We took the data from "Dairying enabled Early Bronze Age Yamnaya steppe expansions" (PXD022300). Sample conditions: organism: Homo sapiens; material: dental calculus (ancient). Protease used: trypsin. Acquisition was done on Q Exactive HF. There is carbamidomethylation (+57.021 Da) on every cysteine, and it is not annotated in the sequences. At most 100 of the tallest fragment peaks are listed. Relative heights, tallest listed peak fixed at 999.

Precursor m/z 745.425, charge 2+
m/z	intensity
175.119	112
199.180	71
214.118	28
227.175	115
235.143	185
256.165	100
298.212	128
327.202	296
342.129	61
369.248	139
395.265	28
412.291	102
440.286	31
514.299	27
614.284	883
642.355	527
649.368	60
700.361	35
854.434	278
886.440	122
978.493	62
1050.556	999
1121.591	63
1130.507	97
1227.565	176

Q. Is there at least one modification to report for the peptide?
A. No reportable modification.

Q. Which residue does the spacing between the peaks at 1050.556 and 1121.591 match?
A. They sit 71.035 apart, and that matches alanine (A) (residue mass 71.037).

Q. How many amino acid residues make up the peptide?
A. 14 amino acid residues.

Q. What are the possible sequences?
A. LLAAAPVPDPIEQR
Chance of being right: 0.99

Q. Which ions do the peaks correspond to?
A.
175.119: y1+
642.355: y5+
854.434: y7+
1050.556: y9+
1121.591: y10+
227.175: b2+
298.212: b3+
369.248: b4+
440.286: b5+
199.180: a2+
412.291: a5+
214.118: AAA internal
256.165: LAA internal
327.202: LAAA internal

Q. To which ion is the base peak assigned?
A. m/z 1050.556 is due to y9+, that is, the last 9 residues (PVPDPIEQR), charge 1+.

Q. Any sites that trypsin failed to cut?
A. No missed cleavages.

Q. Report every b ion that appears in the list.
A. b2, b3, b4 and b5.

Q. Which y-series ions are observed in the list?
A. y1, y5, y7, y9 and y10.